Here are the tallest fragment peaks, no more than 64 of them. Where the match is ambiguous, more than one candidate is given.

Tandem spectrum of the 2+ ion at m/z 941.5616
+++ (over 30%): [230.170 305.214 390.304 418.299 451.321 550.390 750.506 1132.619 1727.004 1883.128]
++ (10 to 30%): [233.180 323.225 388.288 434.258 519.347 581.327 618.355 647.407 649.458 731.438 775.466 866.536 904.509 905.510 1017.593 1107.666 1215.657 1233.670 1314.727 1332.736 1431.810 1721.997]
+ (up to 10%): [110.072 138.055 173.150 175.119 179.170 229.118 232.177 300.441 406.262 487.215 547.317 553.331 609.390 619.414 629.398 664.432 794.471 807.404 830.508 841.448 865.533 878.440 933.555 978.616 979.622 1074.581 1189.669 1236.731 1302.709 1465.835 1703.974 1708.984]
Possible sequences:
  [+304.2071]-ITQQELDTVVK[+304.2071] (confidence 99%)
Mods: a TMTpro tag on the N-terminus and a TMTpro tag on K11 | Elemental formula: C71[13C]14H146N16[15N]4O26 | Precursor error: +1.0 ppm | Intensity explained: 58% | Cleavages seen: 10 of 10 | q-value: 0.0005 | Taxon: Homo sapiens | Neutral mass: 1881.109 Da | Peptide ends: one end was not made by the enzyme | Order not fixed by the main ion series: none
Fragment assignments: {"LD internal": 229.118, "tag ion": 305.214, "a1+": 390.304, "b1+": 418.299, "y1+": 451.321, "TQQE internal": 487.215, "b2+": 519.347, "y2+": 550.390, "a3+": 619.414, "b3-H2O+": 629.398, "b3+": 647.407, "y3+": 649.458, "y4+": 750.506, "b4+": 775.466, "y5+": 865.533, "b5+": 904.509, "b5+ 13C": 905.510, "y6+": 978.616, "b6+": 1017.593, "y7+": 1107.666, "b7+": 1132.619, "b8-H2O+": 1215.657, "b8+": 1233.670, "b9-H2O+": 1314.727, "b9+": 1332.736, "b10+": 1431.810}

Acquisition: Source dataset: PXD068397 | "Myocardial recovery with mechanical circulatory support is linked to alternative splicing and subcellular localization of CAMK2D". Species: Homo sapiens. The study seeks molecular signatures of myocardial recovery (reverse remodeling) after left ventricular assist device support in heart failure. Paired pre- and post-LVAD myocardial samples from responders and non-responders, plus non-failing control hearts, were profiled by RNA-seq and TMT proteomics and phosphoproteomics, with follow-up in rodent cardiomyocytes and engineered heart tissues. Enzyme used for proteolysis: trypsin. MS instrument: Q Exactive HF-X. Processing: isotope clusters collapsed and converted to charge 1; other peaks left as measured.